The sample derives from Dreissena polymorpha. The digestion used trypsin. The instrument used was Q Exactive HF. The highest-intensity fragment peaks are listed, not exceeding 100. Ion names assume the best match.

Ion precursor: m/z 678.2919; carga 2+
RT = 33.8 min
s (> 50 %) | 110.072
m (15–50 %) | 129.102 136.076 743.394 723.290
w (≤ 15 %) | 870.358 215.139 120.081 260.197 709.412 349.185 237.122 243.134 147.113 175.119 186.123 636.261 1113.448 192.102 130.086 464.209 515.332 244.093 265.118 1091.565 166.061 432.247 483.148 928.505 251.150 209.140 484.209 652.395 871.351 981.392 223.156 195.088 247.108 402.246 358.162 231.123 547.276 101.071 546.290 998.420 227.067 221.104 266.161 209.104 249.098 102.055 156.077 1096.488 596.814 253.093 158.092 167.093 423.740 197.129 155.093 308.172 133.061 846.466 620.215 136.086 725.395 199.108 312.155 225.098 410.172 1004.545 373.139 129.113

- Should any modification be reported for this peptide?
  No reportable modification.

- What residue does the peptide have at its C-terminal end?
  Arginine (R)

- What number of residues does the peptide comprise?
  12 amino acid residues.

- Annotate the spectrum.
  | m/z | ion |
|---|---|
| 175.12 | y1 +R |
| 349.19 | y3 +SS |
| 464.21 | y4 +D |
| 636.26 | y6 +GD |
| 723.29 | y7 +S |
| 870.36 | y8 +F |
| 998.42 | y9 +Q |
| 1113.45 | y10 +D |
| 243.13 | b2 +LE |
| 358.16 | b3 +D |
| 158.09 | y1-NH3 |
| 981.39 | y9-NH3 |
| 215.14 | a2 |
| 373.14 | internal-EDQ |
| 101.07 | immonium Q |
| 102.06 | immonium E |
| 120.08 | immonium F |
| 129.11 | immonium R |

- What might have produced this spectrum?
  LEDQFSGDDSSR
ID confidence: near certain, 99%
Next best: -